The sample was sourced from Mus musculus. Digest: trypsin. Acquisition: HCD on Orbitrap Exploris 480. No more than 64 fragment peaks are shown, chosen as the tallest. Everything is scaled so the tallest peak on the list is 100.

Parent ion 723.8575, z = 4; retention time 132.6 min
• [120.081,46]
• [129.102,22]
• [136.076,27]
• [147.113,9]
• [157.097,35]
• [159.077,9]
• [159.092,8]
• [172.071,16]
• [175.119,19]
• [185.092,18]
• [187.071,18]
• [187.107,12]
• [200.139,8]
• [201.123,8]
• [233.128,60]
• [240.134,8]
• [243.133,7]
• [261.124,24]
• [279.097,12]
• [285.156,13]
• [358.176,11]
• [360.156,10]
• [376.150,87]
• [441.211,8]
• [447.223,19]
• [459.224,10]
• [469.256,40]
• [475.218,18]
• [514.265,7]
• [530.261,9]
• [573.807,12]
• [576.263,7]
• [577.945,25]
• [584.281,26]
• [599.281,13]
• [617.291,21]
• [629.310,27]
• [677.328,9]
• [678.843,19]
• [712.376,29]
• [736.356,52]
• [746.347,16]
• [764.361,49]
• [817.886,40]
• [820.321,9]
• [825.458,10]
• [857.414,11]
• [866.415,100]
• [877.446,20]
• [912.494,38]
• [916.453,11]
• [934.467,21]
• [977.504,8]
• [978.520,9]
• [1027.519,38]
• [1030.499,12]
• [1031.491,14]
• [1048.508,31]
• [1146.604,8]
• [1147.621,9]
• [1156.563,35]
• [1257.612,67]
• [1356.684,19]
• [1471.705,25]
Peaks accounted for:
y1 +R	175.12
y3 +FF	469.26
y4 +D	584.28
y5 +K	712.38
y6 +I	825.46
y7 +S	912.49
y8 +D	1027.52
y8++	514.27
y9 +E	1156.56
y10 +T	1257.61
y10++	629.31
y11 +V	1356.68
y11++	678.84
y12 +D	1471.71
y12++	736.36
y13++ +Y	817.89
y14++ +P	866.42
y14+++	577.95
b2 +SP	185.09
b6	617.29
b7 +F	764.36
b8 +L	877.45
b9 +G	934.47
b10 +N	1048.51
y14-H2O++	857.41
b6-H2O	599.28
b7-H2O	746.35
b9-H2O	916.45
b10-H2O	1030.50
b10-NH3	1031.49
a2	157.10
int. GN	172.07
int. VT	201.12
int. PY-CO	233.13
int. PY	261.12
int. YD	279.10
int. LGN	285.16
int. PPY	358.18
int. PYD	376.15
int. PPYT	459.22
int. PYDV	475.22
int. PPYTA	530.26
int. PYDVT	576.26
int. PPYTAF	677.33
imm. F	120.08
imm. Y	136.08
Ranked matches:
- SPPYTAFLGNLPYDVTEDSIKDFFR (98%)
Modified residues: none
Precursor error: -0.3 ppm
Organism: Mus musculus
Neutral mass: 2891.401 Da
Order not shown by the fragments: S1-P2, P3-A6